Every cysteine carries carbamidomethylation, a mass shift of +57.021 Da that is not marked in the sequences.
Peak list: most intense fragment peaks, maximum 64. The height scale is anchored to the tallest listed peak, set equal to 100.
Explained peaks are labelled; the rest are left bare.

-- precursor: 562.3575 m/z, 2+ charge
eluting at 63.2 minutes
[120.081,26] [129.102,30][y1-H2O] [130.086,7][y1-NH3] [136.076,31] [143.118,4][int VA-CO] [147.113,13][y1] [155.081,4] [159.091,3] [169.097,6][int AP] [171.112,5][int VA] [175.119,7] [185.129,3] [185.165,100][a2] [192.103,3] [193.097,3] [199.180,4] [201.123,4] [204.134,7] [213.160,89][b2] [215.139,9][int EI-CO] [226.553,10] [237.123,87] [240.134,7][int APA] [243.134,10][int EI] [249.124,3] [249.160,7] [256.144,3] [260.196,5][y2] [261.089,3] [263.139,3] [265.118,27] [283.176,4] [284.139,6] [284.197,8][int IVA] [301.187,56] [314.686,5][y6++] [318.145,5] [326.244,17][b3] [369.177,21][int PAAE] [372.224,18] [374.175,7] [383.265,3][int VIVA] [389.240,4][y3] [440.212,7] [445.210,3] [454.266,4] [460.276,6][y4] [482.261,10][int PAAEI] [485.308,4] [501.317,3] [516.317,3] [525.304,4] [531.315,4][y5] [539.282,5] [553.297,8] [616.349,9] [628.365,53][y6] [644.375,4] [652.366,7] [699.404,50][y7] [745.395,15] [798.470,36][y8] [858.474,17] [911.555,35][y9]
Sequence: LVIVAPAAEIK (confident)
Chemical formula: C53H94N12O14 | Bonds covered: 9 of 10 | Protein match: Glycoside hydrolase family 13 (Ferpe_1722, H9UE35) | Residues: 117-127 | Order taken from the database: L1-V2
Another precursor seems to contribute: TYLEMIAPGK/2 at m/z 561.80, with y2 204.13, b2 265.12, y3 301.19, y4 372.22, y5 485.31, y6 616.35, y7 745.40, y8 858.47

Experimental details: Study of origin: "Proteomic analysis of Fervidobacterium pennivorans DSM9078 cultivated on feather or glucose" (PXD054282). Species: Fervidobacterium pennivorans DSM 9078. The sample: strain: DSM 9078; genome: CP003260. Enzyme used for proteolysis: trypsin. Mass spectrometer: Orbitrap Exploris 480.